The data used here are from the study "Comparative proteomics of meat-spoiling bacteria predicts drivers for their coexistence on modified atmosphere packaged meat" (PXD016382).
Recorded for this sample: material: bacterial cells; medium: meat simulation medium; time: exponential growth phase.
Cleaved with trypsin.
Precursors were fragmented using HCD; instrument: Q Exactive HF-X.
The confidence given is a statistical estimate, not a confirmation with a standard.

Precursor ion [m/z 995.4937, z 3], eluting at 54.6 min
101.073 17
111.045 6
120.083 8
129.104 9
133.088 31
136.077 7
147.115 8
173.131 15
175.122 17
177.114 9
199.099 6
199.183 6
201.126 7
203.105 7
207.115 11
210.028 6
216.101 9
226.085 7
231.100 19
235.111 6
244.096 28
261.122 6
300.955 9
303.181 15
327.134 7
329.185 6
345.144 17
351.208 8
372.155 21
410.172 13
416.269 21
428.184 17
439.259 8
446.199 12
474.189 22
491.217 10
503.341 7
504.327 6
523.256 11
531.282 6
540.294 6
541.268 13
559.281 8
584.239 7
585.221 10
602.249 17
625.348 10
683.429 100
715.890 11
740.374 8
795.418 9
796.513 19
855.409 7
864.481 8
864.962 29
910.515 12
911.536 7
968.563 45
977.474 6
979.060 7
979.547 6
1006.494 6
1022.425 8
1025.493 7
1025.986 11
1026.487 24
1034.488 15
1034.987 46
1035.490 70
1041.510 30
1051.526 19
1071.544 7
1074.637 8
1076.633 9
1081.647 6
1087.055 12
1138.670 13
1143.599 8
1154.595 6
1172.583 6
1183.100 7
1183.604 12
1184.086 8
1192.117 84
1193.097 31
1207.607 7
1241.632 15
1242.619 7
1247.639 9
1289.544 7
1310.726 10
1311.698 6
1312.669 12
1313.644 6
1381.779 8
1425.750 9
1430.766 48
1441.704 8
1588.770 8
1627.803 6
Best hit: TENEQPLAGNTQLFEASISVDDHELAR
Confidence in the match: near certain, 99%
Error: +14.5 ppm | Explained intensity: 30% | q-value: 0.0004 | Source protein: Ribonuclease 3 (rnc, A0AB35FYD2) | Residues: 183-209
Peak identities: 1192.117 [y22^2+], 1041.510 [y9], 474.189 [b4], 372.155 [int NEQ], 231.100 [b2], 1051.526 [y19^2+], 175.122 [y1], 101.073 [imm(Q)], 602.249 [b5], 345.144 [b3], 1241.632 [y11], 1183.604 [y22-17^2+], 1087.055 [y20^2+], 1312.669 [y12], 625.348 [y5], 585.221 [b5-17], 1247.639 [y23-17^2+], 1143.599 [y21^2+], 120.083 [imm(F)], 1588.770 [y14], 1441.704 [y13], 740.374 [y6], 584.239 [b5-18], 327.134 [b3-18], 203.105 [a2], 855.409 [y7], 1183.100 [y22-18^2+], 1154.595 [y10]